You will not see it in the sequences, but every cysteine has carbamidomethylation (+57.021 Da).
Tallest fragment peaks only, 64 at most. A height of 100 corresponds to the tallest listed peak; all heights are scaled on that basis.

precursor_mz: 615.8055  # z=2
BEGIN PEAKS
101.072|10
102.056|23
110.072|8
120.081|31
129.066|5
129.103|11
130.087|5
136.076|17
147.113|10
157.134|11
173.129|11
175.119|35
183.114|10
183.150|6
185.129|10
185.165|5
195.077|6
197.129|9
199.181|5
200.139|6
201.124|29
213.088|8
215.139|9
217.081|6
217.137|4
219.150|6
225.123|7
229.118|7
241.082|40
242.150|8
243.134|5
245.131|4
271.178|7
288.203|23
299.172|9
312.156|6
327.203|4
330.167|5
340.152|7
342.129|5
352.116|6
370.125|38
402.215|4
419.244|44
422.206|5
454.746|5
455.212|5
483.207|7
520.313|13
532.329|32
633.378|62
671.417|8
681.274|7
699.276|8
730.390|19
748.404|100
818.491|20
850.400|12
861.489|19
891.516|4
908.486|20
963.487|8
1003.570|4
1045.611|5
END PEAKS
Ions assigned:
175.12: y1 +R
288.20: y2 +L
419.24: y3 +M
532.33: y4 +L
633.38: y5 +T
748.40: y6 +D
861.49: y7 +L
241.08: b2 +(pyro)-QE
370.13: b3 +E
483.21: b4 +L
271.18: y2-NH3
402.22: y3-NH3
730.39: y6-H2O
352.12: b3-H2O
681.27: b6-H2O
213.09: a2
342.13: a3
455.21: a4
197.13: TL-H2O internal
201.12: LD-CO internal
215.14: TL internal
217.08: DT internal
217.14: LM-CO internal
225.12: EL-H2O internal
229.12: LD internal
243.13: EL internal
245.13: LM internal
312.16: LDT-H2O internal
330.17: LDT internal
101.07: immonium Q
102.06: immonium E
Peptide call: (pyro)-QEELDTLMLR (prob. 0.99)
Molecular formula: C52H87N13O19S
Precursor mass error: +0.2 ppm
Explained intensity: 66%
Bonds covered: 8 of 9
From protein: phosphopyruvate hydratase (Tb10.70.4740, Q38BV6)
Taxon: Trypanosoma brucei
Stretches of unproven order: Q1-E2

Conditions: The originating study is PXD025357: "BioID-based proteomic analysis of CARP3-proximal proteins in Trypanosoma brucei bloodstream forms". The biological material was derived from Trypanosoma brucei. The protease here was trypsin. Recorded on Q Exactive. These are deconvoluted peaks, so an ion of higher charge, the precursor included, can appear at its 1+ m/z.